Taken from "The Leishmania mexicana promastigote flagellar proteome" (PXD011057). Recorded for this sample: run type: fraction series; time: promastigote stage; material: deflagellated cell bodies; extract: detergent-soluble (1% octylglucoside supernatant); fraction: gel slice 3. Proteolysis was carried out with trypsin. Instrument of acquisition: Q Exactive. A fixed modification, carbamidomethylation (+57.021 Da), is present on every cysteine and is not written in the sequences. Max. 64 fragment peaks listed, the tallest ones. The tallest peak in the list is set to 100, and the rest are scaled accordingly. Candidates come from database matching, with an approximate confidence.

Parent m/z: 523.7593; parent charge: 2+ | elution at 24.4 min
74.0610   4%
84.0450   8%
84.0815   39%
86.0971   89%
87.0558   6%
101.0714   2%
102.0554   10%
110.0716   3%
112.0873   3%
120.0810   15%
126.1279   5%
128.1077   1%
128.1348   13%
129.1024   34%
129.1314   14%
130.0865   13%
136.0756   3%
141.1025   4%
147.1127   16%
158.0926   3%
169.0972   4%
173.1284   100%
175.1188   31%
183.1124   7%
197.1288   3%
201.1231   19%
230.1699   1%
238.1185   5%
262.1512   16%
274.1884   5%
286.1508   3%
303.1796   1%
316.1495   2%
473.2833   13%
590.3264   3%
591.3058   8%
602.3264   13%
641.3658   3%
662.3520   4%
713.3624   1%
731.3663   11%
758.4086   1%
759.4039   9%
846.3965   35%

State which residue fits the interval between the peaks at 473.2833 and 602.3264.
For a gap of 129.0431, the match is glutamate (E), with residue mass 129.0426.

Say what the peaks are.
mz,ion
175.12,y1 +R
303.18,y2 +Q
473.28,y4 +GL
602.33,y5 +E
731.37,y6 +E
846.40,y7 +D
201.12,b2 +SL
316.15,b3 +D
158.09,y1-NH3
286.15,y2-NH3
713.36,y6-H2O
183.11,b2-H2O
173.13,a2
84.05,Imm-E-H2O
86.10,Imm-L/I
101.07,Imm-Q
102.06,Imm-E
112.09,Imm-R-NH3

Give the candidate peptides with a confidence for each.
SLDEEGLQR
How sure: very strong, 99%

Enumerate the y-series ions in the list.
y1, y2, y4, y5, y6 and y7.